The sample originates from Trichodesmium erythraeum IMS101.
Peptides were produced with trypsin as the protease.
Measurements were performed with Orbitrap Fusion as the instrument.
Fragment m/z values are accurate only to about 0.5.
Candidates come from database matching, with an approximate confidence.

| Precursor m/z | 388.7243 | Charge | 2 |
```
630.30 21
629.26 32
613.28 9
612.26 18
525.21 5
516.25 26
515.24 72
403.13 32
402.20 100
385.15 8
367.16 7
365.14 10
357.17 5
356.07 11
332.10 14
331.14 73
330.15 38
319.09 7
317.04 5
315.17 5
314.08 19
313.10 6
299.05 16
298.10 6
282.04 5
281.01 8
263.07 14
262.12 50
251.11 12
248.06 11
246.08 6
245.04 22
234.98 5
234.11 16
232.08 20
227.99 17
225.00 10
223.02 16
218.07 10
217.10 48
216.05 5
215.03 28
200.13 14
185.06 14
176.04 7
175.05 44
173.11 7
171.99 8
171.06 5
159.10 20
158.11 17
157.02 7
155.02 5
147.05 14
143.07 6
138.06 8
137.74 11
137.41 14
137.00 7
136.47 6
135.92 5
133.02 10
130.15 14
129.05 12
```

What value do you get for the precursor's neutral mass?
Using (m/z − 1.00728) × 2, the mass is 775.434 Da.

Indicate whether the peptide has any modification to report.
No, none.

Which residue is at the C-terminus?
It is arginine (R).

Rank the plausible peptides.
FNIAVGR (confidence 99%)

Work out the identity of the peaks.
157.02 y1-H2O+, 175.05 y1+, 215.03 y2-NH3+, 232.08 y2+, 234.11 a2+, 245.04 b2-NH3+, 262.12 b2+, 313.10 y3-H2O+, 314.08 y3-NH3+, 331.14 y3+, 385.15 y4-NH3+, 402.20 y4+, 403.13 y4+ 13C, 515.24 y5+, 516.25 y5+ 13C, 612.26 y6-NH3+, 613.28 y6-NH3+ 13C, 629.26 y6+

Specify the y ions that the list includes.
y1, y2, y3, y4, y5 and y6.